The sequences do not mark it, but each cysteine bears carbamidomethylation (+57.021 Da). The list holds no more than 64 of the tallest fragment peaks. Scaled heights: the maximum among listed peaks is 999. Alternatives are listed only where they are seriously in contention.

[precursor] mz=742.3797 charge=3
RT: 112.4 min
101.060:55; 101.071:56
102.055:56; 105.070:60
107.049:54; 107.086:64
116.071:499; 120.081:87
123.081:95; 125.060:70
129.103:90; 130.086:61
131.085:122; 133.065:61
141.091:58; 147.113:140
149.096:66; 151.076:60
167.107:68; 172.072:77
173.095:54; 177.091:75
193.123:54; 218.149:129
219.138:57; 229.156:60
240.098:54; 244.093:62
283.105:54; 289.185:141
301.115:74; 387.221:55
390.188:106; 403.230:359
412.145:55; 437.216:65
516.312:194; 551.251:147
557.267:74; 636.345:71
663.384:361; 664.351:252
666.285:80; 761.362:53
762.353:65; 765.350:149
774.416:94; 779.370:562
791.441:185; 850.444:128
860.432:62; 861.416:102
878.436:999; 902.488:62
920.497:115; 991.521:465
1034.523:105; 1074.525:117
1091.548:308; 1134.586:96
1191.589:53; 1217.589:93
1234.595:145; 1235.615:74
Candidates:
1) LGEHNIDVLE[+14.0157]GNEQFINAAK (strong)
Molecular formula: C97H153N27O33; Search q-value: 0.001; Protein's organism: Sus scrofa; Precursor neutral mass: 2224.117 Da
Fragment assignments: 101.071 Q immonium | 102.055 E immonium | 120.081 F immonium | 129.103 y1-H2O | 130.086 y1-NH3 | 147.113 y1 | 172.072 GN internal | 218.149 y2 | 244.093 NE internal | 283.105 GNE-H2O internal | 289.185 y3 | 301.115 GNE internal | 390.188 b7^2 | 403.230 y4 | 437.216 b4 | 516.312 y5 | 551.251 b5 | 636.345 a6 | 663.384 y6 | 664.351 b6 | 761.362 b7-H2O | 762.353 b7-NH3 | 774.416 y7-NH3 | 779.370 b7 | 791.441 y7 | 850.444 a8 | 860.432 b8-H2O | 861.416 b8-NH3 | 878.436 b8 | 902.488 y8-H2O | 920.497 y8 | 991.521 b9 | 1034.523 y9 | 1074.525 y10-NH3 | 1091.548 y10 | 1134.586 b10 | 1191.589 b11 | 1217.589 y11-NH3 | 1234.595 y11

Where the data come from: Species of origin: Saccharomyces cerevisiae. Conditions of this sample: material: mitochondria. Protease for the digest: trypsin. Analysis was carried out on Orbitrap Exploris 480.